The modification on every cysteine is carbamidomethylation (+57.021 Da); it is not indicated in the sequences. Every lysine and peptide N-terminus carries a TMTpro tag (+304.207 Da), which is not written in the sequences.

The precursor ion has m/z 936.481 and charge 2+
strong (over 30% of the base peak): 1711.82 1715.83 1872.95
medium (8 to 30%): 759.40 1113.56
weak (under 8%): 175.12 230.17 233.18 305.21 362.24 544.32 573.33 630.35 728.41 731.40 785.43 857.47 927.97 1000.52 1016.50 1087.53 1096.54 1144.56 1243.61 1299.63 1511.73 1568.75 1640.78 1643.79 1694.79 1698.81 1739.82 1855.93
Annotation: y1 at 175.12, cleaved tag at 305.21, b1 at 362.24, y6 at 544.32, b3 at 573.33, b4 at 630.35, y8 at 728.41, a5 at 731.40, b5 at 759.40, y9 at 785.43, parent-NH3(2+) at 927.97, y12 at 1000.52, b8 at 1016.50, b9 at 1087.53, y13-NH3 at 1096.54, y13 at 1113.56, b10 at 1144.56, y15 at 1299.63
Shortlist:
- GPNGEP(ox)GSAGPSGAAGLR: 0.75
- something unlisted: 0.25
Measured neutral mass: 1870.947 Da

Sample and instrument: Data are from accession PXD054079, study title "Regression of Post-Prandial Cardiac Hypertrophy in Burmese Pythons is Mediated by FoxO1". Sample from Python bivittatus. Enzyme used for proteolysis: trypsin. The mass spectrometer was Q Exactive HF-X. Where isotope peaks gave a fragment's charge, it was converted to its singly charged m/z.